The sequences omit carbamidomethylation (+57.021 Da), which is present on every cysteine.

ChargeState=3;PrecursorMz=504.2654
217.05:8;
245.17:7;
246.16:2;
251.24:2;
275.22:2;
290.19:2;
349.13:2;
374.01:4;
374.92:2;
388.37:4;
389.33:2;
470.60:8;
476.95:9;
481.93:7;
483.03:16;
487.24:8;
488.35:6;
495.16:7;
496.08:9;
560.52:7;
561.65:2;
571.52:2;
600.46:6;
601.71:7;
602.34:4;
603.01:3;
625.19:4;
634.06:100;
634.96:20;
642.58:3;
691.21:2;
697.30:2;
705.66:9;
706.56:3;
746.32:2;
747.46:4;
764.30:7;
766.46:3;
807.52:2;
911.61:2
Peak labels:
275.22  y2
388.37  y3
600.46  y5
747.46  y6
496.08  y8^2+
560.52  y9^2+
634.06  y10^2+
705.66  y11^2+
470.60  y11^3+
245.17  b2
764.30  b6
217.05  a2
487.24  y8-NH3^2+ or y8-H2O^2+
Plausible peptides:
#1 TE[Methyl]M[Oxidation]ENEFVLIKK (90%)
Molecular formula: C67H111N15O22S; Monoisotopic mass: 1509.7749 Da; Intensity explained: 60%; Backbone bonds with an ion: 8 of 11; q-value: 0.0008; Source protein: Keratin, type II cytoskeletal 8 (KRT8, P05787); Protein's organism: Homo sapiens; Residues whose order the peaks leave open: N5-E6, V8-L9

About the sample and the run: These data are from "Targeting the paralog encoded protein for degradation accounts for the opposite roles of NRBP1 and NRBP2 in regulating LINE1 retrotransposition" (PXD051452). The origin of the sample is Homo sapiens. Recorded for this sample: strain: MCF-7; material: cells; extract: immunoprecipitate, in-gel trypsin digest. Proteins were subjected to digestion with trypsin. MS2 resolution: low (0.5 m/z tolerance).